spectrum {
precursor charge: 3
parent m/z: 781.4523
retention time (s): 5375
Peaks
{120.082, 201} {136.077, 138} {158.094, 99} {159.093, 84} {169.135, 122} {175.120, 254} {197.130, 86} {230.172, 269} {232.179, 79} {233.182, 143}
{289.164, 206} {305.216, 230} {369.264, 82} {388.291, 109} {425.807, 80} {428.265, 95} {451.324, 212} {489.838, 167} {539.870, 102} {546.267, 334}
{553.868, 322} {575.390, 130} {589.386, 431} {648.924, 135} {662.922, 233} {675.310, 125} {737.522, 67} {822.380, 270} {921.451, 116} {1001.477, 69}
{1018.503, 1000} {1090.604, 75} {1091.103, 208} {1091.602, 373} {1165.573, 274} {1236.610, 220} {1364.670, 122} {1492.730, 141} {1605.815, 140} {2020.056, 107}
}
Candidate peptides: {"[+304.2071]-K[+304.2071]IQQAFPVFEGAEGGR": 0.99}
Elemental formula: C94[13C]14H170N24[15N]4O29
Calculated monoisotopic mass: 2341.3040 Da
Precursor mass error: +13.3 ppm
Share of listed intensity explained: 70%
Bond coverage: 12 of 15
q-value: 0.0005
Neutral mass: 2341.335 Da
Explained peaks: 120.082 [imm F], 158.094 [y1-NH3], 169.135 [int PV-CO], 175.120 [y1], 197.130 [int PV], 289.164 [y3], 305.216 [whole tag], 369.264 [b1^2+], 425.807 [b2^2+], 489.838 [b3^2+], 546.267 [y6], 553.868 [b4^2+], 589.386 [b5^2+], 662.922 [b6^2+], 675.310 [y7], 737.522 [b1], 822.380 [y8], 921.451 [y9], 1001.477 [y10-NH3], 1018.503 [y10], 1165.573 [y11], 1236.610 [y12], 1364.670 [y13], 1492.730 [y14], 1605.815 [y15]

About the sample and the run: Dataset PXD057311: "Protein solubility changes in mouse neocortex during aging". The sample material stems from Mus musculus. Experimental condition: run type: fraction series; material: neocortex; fraction: basic pH fraction 20. Peptides were produced with trypsin as the protease. Acquired on Orbitrap Exploris 480 with HCD.